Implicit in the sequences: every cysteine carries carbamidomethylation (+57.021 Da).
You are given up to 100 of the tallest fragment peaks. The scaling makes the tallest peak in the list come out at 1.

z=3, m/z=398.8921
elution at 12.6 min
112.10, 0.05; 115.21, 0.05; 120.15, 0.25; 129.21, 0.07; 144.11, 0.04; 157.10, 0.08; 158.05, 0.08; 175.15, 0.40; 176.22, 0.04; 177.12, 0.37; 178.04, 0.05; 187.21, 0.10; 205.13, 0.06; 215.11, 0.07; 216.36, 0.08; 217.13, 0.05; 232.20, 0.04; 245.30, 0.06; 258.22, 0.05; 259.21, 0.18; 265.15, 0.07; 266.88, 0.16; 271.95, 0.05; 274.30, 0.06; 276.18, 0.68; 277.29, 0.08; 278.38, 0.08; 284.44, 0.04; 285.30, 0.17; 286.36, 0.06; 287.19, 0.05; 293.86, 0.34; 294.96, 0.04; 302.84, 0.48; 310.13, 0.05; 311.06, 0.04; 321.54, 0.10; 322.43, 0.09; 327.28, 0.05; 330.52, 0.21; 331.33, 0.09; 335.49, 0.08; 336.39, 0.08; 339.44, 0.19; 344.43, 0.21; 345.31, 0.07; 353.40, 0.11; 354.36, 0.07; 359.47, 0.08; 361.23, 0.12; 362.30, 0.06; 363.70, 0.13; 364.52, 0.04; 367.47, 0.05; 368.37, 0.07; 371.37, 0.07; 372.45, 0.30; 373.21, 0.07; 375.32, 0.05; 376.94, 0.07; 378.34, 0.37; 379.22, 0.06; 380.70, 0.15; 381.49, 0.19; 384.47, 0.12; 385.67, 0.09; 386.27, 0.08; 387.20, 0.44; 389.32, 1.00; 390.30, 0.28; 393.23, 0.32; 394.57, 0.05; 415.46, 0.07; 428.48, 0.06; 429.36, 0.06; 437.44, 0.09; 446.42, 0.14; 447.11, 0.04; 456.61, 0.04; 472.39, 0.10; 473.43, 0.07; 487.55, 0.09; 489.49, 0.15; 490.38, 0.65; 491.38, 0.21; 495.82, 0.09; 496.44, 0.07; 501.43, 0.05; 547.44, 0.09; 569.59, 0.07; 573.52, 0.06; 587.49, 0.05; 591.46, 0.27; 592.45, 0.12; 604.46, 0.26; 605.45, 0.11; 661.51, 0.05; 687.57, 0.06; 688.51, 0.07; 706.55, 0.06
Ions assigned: 175.15 [y1], 276.18 [y2], 389.32 [y3], 490.38 [y4], 591.46 [y5], 706.55 [y6], 495.82 [y8²⁺], 205.13 [b2], 361.23 [b3], 489.49 [b4], 604.46 [b5], 302.84 [b5²⁺], 353.40 [b6²⁺], 258.22 [y2-H2O], 259.21 [y2-NH3], 187.21 [b2-H2O], 293.86 [b5-H2O²⁺], 177.12 [a2], 472.39 [y4-H2O or b4-NH3], 393.23 [parent-H2O³⁺], 120.15 [imm F], 390.30 [y3 13C], 491.38 [y4 13C], 592.45 [y5 13C], 605.45 [b5 13C]
Candidates:
1) GFRKDTTLTR (confidence 99%)
PTMs: none; Monoisotopic mass: 1193.6517 Da; Precursor mass error: +2.3 ppm; Bonds covered: 8 of 9; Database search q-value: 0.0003; From protein: DNA-directed RNA polymerase subunit beta (rpoB, A9W8N8); Residues: 997-1006; Organism: Methylorubrum extorquens; Stretches of unproven order: G1-F2

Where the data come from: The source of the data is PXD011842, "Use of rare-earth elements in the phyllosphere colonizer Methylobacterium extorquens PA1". Sample organism: Methylorubrum extorquens PA1. The sample: strain: PA1; material: bacterial cells. Proteolysis: trypsin. The instrument was Orbitrap Fusion, and the fragmentation method was HCD. Fragments were measured at unit resolution, so match them within 0.5 m/z.